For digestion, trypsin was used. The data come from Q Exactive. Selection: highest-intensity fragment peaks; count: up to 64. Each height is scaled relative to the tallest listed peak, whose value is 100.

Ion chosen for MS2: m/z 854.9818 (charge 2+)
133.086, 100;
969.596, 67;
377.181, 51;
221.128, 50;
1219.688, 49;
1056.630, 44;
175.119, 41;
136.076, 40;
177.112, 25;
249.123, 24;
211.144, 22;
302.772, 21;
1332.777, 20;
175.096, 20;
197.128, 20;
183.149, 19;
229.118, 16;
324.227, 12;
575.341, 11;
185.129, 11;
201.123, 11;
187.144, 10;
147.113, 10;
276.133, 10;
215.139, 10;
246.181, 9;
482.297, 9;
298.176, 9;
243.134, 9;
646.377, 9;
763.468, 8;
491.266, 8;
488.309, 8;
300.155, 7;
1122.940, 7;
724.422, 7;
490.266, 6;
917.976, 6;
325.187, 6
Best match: TFQLYSPLIASIEVK (confidence 0.99)
Modified residues: none | Molecular formula: C81H129N17O23 | Mass error: +2.5 ppm | Explained intensity: 65% | Cleavages seen: 10 of 14 | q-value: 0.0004 | Observed mass: 1707.949 Da | Order not fixed by the main ion series: T1-F2, P7-I9, I12-E13
Peak identities:
- 147.11: y1 +K
- 246.18: y2 +V
- 488.31: y4 +IE
- 575.34: y5 +S
- 646.38: y6 +A
- 969.60: y9 +PLI
- 1056.63: y10 +S
- 1219.69: y11 +Y
- 1332.78: y12 +L
- 249.12: b2 +TF
- 377.18: b3 +Q
- 490.27: b4 +L
- 221.13: a2
- 183.15: internal PL-CO
- 185.13: internal IA
- 201.12: internal SI
- 211.14: internal PL
- 215.14: internal IE-CO
- 229.12: internal EV
- 243.13: internal IE
- 276.13: internal FQ
- 298.18: internal SPL
- 324.23: internal PLI
- 482.30: internal PLIAS
- 136.08: immonium Y